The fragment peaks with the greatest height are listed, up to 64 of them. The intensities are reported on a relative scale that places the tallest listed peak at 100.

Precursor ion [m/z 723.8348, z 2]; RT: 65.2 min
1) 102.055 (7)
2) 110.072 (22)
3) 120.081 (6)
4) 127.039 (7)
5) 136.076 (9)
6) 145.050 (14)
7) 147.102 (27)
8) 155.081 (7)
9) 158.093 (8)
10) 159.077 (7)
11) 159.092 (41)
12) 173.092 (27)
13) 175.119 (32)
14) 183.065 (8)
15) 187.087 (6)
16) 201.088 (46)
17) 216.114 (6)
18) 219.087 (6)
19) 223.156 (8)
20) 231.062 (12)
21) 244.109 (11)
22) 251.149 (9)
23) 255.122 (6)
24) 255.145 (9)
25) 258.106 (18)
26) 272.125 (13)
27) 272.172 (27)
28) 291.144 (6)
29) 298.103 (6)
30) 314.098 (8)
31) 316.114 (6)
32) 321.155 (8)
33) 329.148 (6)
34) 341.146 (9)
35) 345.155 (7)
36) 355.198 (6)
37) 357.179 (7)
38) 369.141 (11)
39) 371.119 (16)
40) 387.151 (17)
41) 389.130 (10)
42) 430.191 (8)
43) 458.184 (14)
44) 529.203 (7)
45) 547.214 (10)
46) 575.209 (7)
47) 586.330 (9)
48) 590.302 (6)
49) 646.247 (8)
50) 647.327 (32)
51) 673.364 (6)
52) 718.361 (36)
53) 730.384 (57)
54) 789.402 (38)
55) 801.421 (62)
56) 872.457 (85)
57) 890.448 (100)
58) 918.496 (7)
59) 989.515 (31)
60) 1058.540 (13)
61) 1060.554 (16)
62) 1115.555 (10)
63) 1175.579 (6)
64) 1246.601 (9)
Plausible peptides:
- DDTGWAAGSSNLPR	99%
Modified residues: none
Elemental formula: C60H91N19O23
Monoisotopic mass: 1445.6535 Da
Matched intensity: 40%
Bonds covered: 10 of 13
Organism: Chlamydomonas reinhardtii
Measured neutral mass: 1445.655 Da
Ion assignments: 158.093 = y1-NH3, 159.092 = imm(W), 175.119 = y1, 231.062 = b2, 255.145 = y2-NH3, 272.172 = y2, 314.098 = b3-H2O, 345.155 = internal TGW, 357.179 = y7-NH3++, 371.119 = b4-H2O, 389.130 = b4, 547.214 = a5, 575.209 = b5, 586.330 = y5, 646.247 = b6, 673.364 = y6, 730.384 = y7, 801.421 = y8, 872.457 = y9, 1058.540 = y10, 1115.555 = y11
Probable second peptide in the scan: AEADAVTAAGGWATR, 2+, precursor 723.85. Ions: 201.088 = b2, 272.125 = b3, 387.151 = b4, 458.184 = b5, 590.302 = y5, 647.327 = y6, 718.361 = y7, 789.402 = y8, 890.448 = y9, 989.515 = y10, 1060.554 = y11, 1175.579 = y12

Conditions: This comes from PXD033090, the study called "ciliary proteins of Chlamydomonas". Sample organism: Chlamydomonas reinhardtii. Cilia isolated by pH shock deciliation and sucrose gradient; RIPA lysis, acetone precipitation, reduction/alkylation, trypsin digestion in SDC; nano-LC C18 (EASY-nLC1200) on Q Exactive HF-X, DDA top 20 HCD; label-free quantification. Recorded for this sample: strain: 21gr (CC-1690, mt+); genotype: wild type; material: cilia. Protein cleavage by trypsin. The peptide ions were fragmented by HCD.